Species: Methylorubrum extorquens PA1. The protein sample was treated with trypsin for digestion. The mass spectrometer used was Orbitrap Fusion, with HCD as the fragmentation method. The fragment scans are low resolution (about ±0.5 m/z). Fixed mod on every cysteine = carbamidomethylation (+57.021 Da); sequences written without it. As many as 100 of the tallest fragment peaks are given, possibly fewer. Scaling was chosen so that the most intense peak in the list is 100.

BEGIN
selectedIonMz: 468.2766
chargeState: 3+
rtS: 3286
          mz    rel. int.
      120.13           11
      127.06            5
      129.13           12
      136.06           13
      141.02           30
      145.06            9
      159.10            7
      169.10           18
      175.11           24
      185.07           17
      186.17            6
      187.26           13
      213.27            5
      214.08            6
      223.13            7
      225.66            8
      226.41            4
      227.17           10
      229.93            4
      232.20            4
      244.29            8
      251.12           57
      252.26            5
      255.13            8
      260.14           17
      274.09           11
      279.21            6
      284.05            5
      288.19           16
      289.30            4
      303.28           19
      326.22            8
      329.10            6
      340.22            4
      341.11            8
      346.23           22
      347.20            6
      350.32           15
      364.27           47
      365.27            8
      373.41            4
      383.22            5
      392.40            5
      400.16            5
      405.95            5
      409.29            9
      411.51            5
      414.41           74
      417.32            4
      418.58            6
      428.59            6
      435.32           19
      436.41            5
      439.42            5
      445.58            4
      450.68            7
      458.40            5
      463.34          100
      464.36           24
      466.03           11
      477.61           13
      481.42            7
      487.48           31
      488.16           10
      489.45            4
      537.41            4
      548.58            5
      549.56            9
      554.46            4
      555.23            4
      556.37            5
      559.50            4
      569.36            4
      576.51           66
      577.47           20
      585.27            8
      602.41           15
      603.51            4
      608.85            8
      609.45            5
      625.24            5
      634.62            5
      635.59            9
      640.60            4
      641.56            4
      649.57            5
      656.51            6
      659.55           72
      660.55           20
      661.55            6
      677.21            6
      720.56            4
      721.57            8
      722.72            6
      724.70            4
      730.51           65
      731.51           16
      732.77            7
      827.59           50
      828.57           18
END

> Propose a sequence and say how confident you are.
HLLVIPAGDNVVR [99%]

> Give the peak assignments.
y1: 175.11
y3^2: 187.26
b2: 251.12
y2: 274.09
b3-H2O: 346.23
b3: 364.27
b3+i: 365.27
y3: 373.41
y8^2: 414.41
b4: 463.34
b4+i: 464.36
y4: 487.48
b5: 576.51
b5+i: 577.47
y5: 602.41
y5+i: 603.51
y6: 659.55
y6+i: 660.55
y7: 730.51
y7+i: 731.51
y8: 827.59
y8+i: 828.57